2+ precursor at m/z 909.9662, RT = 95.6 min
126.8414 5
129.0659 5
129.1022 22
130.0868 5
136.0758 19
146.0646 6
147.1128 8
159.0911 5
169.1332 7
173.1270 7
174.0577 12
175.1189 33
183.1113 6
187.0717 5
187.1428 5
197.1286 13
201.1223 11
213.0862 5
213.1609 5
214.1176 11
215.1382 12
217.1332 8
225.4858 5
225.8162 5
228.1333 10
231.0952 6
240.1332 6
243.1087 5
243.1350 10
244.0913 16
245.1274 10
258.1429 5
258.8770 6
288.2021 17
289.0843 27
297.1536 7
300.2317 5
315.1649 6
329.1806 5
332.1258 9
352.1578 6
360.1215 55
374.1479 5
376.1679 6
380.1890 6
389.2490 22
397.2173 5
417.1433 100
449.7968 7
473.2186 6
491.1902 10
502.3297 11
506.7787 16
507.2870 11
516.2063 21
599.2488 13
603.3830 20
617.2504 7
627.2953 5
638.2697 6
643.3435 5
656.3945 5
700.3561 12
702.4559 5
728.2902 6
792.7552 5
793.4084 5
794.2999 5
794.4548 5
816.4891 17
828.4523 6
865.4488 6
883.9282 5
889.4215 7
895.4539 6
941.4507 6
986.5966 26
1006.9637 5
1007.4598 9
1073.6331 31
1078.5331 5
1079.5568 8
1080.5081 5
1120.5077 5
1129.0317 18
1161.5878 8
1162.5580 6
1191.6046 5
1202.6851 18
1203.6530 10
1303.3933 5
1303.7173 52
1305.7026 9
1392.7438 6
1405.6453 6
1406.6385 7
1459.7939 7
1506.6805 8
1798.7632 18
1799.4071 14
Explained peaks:
y1: 175.1189
y2: 288.2021
y3: 389.2490
y4: 502.3297
y5: 603.3830
y6: 702.4559
y7: 816.4891
y9: 986.5966
y10: 1073.6331
y11: 1202.6851
y12: 1303.7173
y14: 1459.7939
b1: 174.0577
b2: 289.0843
b3: 360.1215
b4: 417.1433
b5: 516.2063
b6: 617.2504
b6-H2O: 599.2488
b7-H2O: 728.2902
a1: 146.0646
a3: 332.1258
int. AG: 129.0659
int. VT-CO: 173.1270
int. VT-H2O: 183.1113
int. DA: 187.0717
int. TL-CO: 187.1428
int. TL-H2O: 197.1286
int. VT: 201.1223
int. TE-H2O: 213.0862
int. NV: 214.1176
int. TL: 215.1382
int. LN: 228.1333
int. TE: 231.0952
int. GVT-H2O: 240.1332
int. DAG: 244.0913
int. GVT: 258.1429
int. NVT-H2O: 297.1536
int. NVT: 315.1649
int. AGVT: 329.1806
Candidates, best first:
- [+42.0106]-MDAGVTESGLNVTLTIR, 0.99
Modifications: acetylation on the N-terminus | Elemental formula: C76H131N21O28S | Monoisotopic mass: 1817.9193 Da | Mass error: -0.8 ppm | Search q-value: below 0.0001 | Protein: Poly(rC)-binding protein 1 (PCBP1, Q15365) | Residues whose order the peaks leave open: G9-L10

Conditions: Derived from Homo sapiens. Recorded for this sample: strain: HEK293; material: cell lysate; extract: GFP-Trap affinity pull-down. The proteins were cleaved with trypsin. Spectra were recorded on Q Exactive HF-X using HCD fragmentation.